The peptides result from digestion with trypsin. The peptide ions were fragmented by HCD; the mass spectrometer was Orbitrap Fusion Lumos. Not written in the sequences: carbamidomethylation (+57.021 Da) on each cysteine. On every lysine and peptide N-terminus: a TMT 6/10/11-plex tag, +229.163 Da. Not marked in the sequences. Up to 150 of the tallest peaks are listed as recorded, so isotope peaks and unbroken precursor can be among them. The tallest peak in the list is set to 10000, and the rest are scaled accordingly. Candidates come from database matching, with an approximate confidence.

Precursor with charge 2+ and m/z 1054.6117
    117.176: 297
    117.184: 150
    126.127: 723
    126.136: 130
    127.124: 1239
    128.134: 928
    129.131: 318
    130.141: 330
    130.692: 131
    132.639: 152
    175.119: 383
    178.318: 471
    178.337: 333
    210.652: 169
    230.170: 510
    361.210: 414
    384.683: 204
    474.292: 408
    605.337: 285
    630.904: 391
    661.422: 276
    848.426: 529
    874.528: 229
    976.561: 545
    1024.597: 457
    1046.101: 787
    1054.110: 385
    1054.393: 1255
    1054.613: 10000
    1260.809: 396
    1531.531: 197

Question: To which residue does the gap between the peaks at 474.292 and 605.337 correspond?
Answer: It works out to 131.045, which fits methionine (M) (residue mass 131.040).

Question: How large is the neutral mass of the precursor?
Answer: 2107.209 Da, where the mass equals 2 times (m/z − 1.00728).

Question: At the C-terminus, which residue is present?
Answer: R, arginine.

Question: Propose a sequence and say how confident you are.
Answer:
1) MIMQDKLEKER 99%

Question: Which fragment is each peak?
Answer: 175.119 (y1), 661.422 (y3), 1260.809 (y6), 630.904 (y6²⁺), 874.528 (y10²⁺), 361.210 (b1), 474.292 (b2), 605.337 (b3), 848.426 (b5), 1046.101 (prec-NH3²⁺), 1054.613 (prec²⁺), 230.170 (tag ion), 126.127 (reporter), 126.136 (reporter), 127.124 (reporter), 128.134 (reporter), 129.131 (reporter), 130.141 (reporter)